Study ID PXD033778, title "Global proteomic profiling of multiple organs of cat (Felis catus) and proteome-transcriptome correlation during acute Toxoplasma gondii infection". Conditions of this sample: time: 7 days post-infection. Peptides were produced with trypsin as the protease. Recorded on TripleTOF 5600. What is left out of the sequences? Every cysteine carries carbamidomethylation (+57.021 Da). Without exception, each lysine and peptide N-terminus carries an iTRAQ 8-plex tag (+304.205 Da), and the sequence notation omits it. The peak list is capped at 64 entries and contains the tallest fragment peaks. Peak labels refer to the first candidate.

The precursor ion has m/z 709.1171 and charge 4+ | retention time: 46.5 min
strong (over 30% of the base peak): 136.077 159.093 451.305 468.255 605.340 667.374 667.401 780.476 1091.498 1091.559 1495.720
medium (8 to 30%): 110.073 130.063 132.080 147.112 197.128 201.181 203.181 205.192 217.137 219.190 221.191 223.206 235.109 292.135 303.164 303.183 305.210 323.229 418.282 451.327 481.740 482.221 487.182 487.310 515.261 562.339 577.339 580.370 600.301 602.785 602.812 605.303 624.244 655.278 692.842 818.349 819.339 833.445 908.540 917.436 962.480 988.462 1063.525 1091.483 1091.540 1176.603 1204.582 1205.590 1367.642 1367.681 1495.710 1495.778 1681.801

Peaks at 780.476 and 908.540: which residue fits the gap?
Subtraction gives 128.064, which matches the residue mass of glutamine (Q) (128.059).

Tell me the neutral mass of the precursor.
2832.439 Da, the result of (m/z minus 1.00728) times 4.

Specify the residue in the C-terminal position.
Residue: lysine (K).

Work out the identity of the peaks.
y2 +EK (580.370); y3 +S (667.401); y4 +I (780.476); y5 +Q (908.540); b2 +YH (605.340); b5 +PME (962.480); b5^2+ (481.740); b6 +E (1091.498); b7 +I (1204.582); b7^2+ (602.812); b8 +Y (1367.642); b9 +Q (1495.720); b10 +W (1681.801); y2-18 (562.339); a2 (577.339); a6 (1063.525); a7 (1176.603); H immonium (110.073); Y immonium (136.077); W immonium (159.093); b7 13C (1205.590)

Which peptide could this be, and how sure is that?
* YHPMEEIYQWMIQISEK (confidence 0.99)

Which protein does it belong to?
Peptidase M14 domain-containing protein (CPO, A0ABI7Z958), residues 51 to 67.